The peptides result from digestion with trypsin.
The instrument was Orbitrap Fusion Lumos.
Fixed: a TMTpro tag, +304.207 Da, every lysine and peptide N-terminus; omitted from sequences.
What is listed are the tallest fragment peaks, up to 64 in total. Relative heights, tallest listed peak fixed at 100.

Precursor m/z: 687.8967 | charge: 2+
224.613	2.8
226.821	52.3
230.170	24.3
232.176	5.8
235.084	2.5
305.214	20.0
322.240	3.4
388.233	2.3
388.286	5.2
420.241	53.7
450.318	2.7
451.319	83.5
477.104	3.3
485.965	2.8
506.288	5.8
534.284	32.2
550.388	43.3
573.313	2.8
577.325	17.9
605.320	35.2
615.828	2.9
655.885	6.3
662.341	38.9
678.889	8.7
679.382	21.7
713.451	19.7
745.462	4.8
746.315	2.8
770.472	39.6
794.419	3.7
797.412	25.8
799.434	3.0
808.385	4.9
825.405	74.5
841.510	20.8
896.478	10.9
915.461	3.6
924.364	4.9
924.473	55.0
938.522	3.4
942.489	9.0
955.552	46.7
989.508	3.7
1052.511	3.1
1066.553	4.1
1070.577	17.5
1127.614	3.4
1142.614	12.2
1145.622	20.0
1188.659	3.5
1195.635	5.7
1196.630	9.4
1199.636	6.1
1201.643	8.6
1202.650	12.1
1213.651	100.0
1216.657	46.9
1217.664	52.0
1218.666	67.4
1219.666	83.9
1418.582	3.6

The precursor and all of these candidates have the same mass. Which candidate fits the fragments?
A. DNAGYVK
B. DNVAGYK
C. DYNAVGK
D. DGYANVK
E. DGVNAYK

DNAGYVK, choice A. Matched b and y fragment ions: 12 for A, 6 for B, 4 for C, 6 for D and 4 for E.

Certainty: secure, 99%
Labelled peaks: 305.214 cleaved tag, 420.241 b1, 451.319 y1, 506.288 a2, 534.284 b2, 550.388 y2, 577.325 a3, 605.320 b3, 662.341 b4, 678.889 p-H2O(2+), 679.382 p-NH3(2+), 713.451 y3, 770.472 y4, 797.412 a5, 808.385 b5-NH3, 825.405 b5, 841.510 y5, 896.478 a6, 924.473 b6, 938.522 y6-NH3, 955.552 y6